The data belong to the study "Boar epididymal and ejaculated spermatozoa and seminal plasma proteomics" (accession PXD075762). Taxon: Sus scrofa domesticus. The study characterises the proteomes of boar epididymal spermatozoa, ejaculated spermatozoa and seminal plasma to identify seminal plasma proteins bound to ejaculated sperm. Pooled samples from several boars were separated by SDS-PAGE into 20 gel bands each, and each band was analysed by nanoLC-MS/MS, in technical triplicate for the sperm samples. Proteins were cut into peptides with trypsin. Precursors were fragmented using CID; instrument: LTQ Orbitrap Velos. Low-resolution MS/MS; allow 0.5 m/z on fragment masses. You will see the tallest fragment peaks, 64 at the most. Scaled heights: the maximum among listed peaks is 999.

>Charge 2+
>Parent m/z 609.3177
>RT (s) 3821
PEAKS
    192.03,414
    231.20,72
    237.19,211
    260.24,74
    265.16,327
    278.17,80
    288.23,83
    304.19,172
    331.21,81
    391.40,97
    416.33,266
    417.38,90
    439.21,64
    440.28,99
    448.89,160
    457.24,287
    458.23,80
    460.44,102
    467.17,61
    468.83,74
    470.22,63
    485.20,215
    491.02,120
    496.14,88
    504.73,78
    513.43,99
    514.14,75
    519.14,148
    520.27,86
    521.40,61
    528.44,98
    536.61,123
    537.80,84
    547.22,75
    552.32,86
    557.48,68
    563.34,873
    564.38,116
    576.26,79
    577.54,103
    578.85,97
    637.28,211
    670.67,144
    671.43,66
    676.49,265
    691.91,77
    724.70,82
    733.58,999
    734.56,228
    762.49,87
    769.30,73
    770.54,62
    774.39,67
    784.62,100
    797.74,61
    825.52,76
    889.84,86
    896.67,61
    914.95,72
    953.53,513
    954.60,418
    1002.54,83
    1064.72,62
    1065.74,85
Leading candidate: YTGYGLFQIR (99%)
Elemental formula: C58H84N14O15
Calculated mass: 1216.6241 Da
Bonds covered: 7 of 9
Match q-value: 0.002
Protein: Lysozyme like 4 (LYZL4, A0A8D1GZ77)
Specificity: one end was not made by the enzyme
Residues the ladder does not order: Y1-T2, I9-R10
Labelled peaks:
ion	m/z
a2	237.19
b2	265.16
y2	288.23
b3-H2O	304.19
y3	416.33
y3 isotope	417.38
y7++	448.89
a4	457.24
b4-H2O	467.17
b4	485.20
y4	563.34
y4 isotope	564.38
b6-H2O	637.28
y5	676.49
y6	733.58
y6 isotope	734.56
a7	774.39
y7	896.67
y8	953.53